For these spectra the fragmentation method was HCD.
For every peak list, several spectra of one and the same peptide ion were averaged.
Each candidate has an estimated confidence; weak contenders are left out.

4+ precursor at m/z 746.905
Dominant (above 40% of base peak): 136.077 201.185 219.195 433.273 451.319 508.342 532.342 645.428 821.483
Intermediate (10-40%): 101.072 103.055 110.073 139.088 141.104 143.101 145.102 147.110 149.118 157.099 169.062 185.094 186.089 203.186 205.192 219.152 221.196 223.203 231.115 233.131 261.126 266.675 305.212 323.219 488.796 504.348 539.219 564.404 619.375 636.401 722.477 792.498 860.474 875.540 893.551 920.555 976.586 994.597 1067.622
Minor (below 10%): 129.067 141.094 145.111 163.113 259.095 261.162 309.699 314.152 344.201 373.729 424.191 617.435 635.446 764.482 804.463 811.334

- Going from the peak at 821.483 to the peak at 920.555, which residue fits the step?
  Subtraction gives 99.072, which matches the residue mass of valine (V) (99.068).

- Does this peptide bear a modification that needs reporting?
  Yes (an iTRAQ 8-plex tag on the N-terminus and an iTRAQ 8-plex tag on K21).

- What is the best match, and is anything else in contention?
  (itraq8)-QVLFTTPYYDNSALFVGQQGK(itraq8) (confidence 0.99)

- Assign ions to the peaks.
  {"Q immonium": 101.072, "Y immonium": 136.077, "int VG": 157.099, "int GQ": 186.089, "int PY-CO": 233.131, "int PY": 261.126, "int LF": 261.162, "whole tag": 305.212, "int GQQ": 314.152, "int PYY": 424.191, "b1": 433.273, "y1": 451.319, "a2": 504.348, "y2": 508.342, "b2": 532.342, "int PYYD": 539.219, "a3": 617.435, "y3-NH3": 619.375, "y3": 636.401, "b3": 645.428, "b4": 792.498, "y5-NH3": 804.463, "y5": 821.483, "b5-H2O": 875.540, "b5": 893.551, "y6": 920.555, "b6-H2O": 976.586, "b6": 994.597, "y7": 1067.622}

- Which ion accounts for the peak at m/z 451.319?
  The ion y1 gives the peak at m/z 451.319; it corresponds to the last residue (K), charge 1+.

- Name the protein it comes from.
  Putative ABC transporter arginine-binding protein 2 (artI, P30859), residues 97 to 117.

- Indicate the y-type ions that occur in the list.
  y1, y2, y3, y5, y6 and y7.

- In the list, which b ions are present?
  b1, b2, b3, b4, b5 and b6.